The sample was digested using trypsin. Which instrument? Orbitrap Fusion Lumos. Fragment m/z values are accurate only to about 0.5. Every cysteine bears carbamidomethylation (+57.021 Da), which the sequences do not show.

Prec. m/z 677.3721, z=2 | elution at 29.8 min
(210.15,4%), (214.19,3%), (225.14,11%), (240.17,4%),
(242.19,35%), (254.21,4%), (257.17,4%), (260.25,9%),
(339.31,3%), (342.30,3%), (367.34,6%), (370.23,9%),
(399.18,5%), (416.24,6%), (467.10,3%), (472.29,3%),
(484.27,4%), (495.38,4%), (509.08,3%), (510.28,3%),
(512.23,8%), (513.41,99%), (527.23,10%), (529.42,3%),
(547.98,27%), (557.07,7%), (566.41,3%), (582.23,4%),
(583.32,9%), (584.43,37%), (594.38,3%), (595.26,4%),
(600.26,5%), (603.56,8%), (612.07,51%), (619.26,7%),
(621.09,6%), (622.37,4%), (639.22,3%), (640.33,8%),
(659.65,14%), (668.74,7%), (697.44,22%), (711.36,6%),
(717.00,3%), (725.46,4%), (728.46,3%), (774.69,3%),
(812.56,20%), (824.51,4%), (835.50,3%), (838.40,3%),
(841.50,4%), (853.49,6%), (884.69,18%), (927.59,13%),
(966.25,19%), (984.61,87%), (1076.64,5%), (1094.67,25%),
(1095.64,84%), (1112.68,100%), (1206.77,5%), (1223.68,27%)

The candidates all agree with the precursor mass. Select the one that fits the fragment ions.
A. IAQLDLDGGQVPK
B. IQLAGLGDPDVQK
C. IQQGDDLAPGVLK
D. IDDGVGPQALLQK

C, sequence IQQGDDLAPGVLK. Compare the matched b and y ions: 1 for A, 4 for B, 15 for C and 5 for D.

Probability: 0.99
Fragment ions: 214.19 is a_2, 225.14 is b_2-17, 242.19 is b_2, 260.25 is y_2, 370.23 is b_3, 416.24 is y_4, 495.38 is y_5-18, 513.41 is y_5, 547.98 is y_11-18^2, 566.41 is y_6-18, 584.43 is y_6, 612.07 is y_12-18^2, 621.09 is y_12^2, 640.33 is b_6-17, 697.44 is y_7, 812.56 is y_8, 824.51 is b_8-17, 841.50 is b_8, 927.59 is y_9, 984.61 is y_10, 1076.64 is b_11-18, 1094.67 is b_11 or y_11-18, 1095.64 is y_11-17, 1112.68 is y_11, 1223.68 is y_12-17